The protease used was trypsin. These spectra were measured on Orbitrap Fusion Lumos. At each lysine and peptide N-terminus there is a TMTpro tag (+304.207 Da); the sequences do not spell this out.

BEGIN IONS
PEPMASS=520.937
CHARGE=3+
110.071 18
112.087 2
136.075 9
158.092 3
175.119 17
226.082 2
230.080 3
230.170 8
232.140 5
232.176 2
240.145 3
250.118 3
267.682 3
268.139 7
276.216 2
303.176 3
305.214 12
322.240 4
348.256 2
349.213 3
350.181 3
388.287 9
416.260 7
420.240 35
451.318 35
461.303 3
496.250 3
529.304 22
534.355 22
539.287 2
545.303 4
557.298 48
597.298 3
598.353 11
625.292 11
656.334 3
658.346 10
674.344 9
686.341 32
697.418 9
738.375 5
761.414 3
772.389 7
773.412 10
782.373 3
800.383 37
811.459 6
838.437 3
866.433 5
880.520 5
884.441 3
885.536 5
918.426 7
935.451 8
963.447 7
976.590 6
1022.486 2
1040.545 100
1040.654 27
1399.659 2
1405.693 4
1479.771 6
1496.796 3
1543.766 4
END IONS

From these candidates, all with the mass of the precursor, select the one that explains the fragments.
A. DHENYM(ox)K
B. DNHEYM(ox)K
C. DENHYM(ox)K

Candidate A: DHENYM(ox)K. The number of matched b and y ions is 8 for A, 6 for B and 6 for C.

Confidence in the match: confident
What each peak is:
m/z 110.071: immonium H
m/z 136.075: immonium Y
m/z 305.214: cleaved tag
m/z 420.240: b1
m/z 451.318: y1
m/z 529.304: a2
m/z 534.355: y2-CH4SO
m/z 539.287: b2-H2O
m/z 557.298: b2
m/z 598.353: y2
m/z 658.346: a3
m/z 686.341: b3
m/z 697.418: y3-CH4SO
m/z 761.414: y3
m/z 772.389: a4
m/z 782.373: b4-H2O
m/z 800.383: b4
m/z 811.459: y4-CH4SO
m/z 935.451: a5
m/z 963.447: b5